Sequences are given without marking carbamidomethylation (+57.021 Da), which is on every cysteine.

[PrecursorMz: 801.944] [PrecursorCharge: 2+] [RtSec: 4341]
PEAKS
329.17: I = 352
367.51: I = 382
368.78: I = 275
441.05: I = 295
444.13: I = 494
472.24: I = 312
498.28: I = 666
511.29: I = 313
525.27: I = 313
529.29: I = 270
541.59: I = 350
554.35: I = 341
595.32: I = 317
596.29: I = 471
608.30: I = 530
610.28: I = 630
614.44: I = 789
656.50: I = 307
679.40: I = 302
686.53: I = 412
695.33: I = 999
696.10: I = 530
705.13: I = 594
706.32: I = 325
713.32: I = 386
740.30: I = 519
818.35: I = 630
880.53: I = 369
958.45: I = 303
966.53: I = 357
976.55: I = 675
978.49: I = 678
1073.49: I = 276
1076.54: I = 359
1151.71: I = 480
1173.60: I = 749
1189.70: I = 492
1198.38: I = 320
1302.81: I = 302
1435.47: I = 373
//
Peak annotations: 511.29: y5, 705.13: y7, 818.35: y8, 976.55: y10, 1189.70: y12, 595.32: y12++, 1302.81: y13, 529.29: y11-H2O++, 610.28: b6-NH3, 1173.60: b12-H2O, 706.32: y7 isotope
Assignment: QATINVGTIGHVAHGK
Est. probability: 90%
Mods: none
Calculated monoisotopic mass: 1601.8638 Da
Matched intensity: 30%
Cleavages seen: 6 of 15

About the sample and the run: Taxonomy: Leishmania donovani. Experimental condition: strain: HU3; material: promastigote cells; time: mid-logarithmic growth phase; medium: RPMI with 10% fetal bovine serum and hemin. Proteins were cut into peptides with trypsin. Instrument used: LTQ Orbitrap Velos. MS2 resolution: low (0.5 m/z tolerance).